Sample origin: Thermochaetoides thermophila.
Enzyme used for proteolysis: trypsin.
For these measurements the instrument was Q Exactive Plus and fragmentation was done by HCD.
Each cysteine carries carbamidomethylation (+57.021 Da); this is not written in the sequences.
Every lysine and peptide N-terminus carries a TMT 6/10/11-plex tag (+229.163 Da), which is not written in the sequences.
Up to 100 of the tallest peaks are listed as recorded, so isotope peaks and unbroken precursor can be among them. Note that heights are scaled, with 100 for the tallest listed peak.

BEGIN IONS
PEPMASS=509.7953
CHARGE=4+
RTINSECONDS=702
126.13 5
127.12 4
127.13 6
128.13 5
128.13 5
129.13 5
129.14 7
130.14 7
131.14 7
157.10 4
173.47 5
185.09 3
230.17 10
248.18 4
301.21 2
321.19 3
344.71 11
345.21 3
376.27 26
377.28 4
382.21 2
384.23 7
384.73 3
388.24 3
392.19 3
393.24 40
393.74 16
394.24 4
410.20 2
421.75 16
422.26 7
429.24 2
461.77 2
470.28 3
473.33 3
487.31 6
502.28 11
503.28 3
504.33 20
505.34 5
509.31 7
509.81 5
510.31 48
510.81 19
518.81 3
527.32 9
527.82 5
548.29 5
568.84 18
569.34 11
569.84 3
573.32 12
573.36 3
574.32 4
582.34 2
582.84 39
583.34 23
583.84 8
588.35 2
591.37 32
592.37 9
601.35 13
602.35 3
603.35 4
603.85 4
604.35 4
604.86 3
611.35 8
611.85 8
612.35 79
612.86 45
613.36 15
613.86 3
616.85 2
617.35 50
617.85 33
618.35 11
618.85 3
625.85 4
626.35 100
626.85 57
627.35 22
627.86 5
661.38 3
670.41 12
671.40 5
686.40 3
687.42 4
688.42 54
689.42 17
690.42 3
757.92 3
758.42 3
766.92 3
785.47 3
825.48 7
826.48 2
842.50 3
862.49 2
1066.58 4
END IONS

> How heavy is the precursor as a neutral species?
2035.152 Da, obtained as 4 × (m/z − 1.00728).

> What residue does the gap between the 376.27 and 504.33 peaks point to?
With a residue mass of 128.06, glutamine (Q) matches the gap of 128.06.

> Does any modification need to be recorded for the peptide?
No modifications to list.

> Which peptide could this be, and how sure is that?
ASNAIRPPQSPPSQK (high, 99%)

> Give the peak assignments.
- 126.13: reporter ion
- 127.12: reporter ion
- 127.13: reporter ion
- 128.13: reporter ion
- 128.13: reporter ion
- 129.13: reporter ion
- 129.14: reporter ion
- 130.14: reporter ion
- 131.14: reporter ion
- 157.10: internal SP-CO
- 185.09: internal SP
- 230.17: whole tag
- 301.21: b1
- 344.71: y4++
- 345.21: y4++ isotope
- 376.27: y1
- 377.28: y1 isotope
- 384.23: y5-H2O++
- 384.73: y5-H2O++ isotope
- 388.24: b2
- 393.24: y5++
- 393.74: y5++ isotope
- 394.24: y5++ 2nd isotope
- 410.20: internal PPQS
- 421.75: b6++
- 422.26: b6++ isotope
- 461.77: b7-NH3++
- 470.28: b7++
- 487.31: y2-NH3
- 502.28: b3
- 503.28: b3 isotope
- 504.33: y2
- 505.34: y2 isotope
- 518.81: b8++
- 573.32: b4
- 573.36: y3-H2O
- 574.32: b4 isotope
- 582.84: b9++
- 583.34: b9++ isotope
- 583.84: b9++ 2nd isotope
- 591.37: y3
- 592.37: y3 isotope
- 617.35: b10-H2O++
- 617.85: b10-H2O++ isotope
- 618.35: b10-H2O++ 2nd isotope
- 618.85: b10-H2O++ 3rd isotope
- 626.35: b10++
- 626.85: b10++ isotope
- 627.35: b10++ 2nd isotope
- 627.86: b10++ 3rd isotope
- 670.41: y4-H2O
- 686.40: b5
- 688.42: y4
- 689.42: y4 isotope
- 690.42: y4 2nd isotope
- 757.92: b13-H2O++
- 758.42: b13-H2O++ isotope
- 766.92: b13++
- 785.47: y5
- 825.48: b6-NH3
- 826.48: b6-NH3 isotope
- 842.50: b6

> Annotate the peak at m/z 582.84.
That peak, m/z 582.84, is b9++: the first 9 residues (ASNAIRPPQ), charge 2+.

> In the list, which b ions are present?
b1, b2, b3, b4, b5, b6, b7, b8, b9, b10 and b13.

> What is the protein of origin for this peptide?
phosphoserine phosphatase (CTHT_0012220, G0S137, Chaetomium thermophilum), residues 114 to 128.

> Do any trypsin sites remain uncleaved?
None were missed.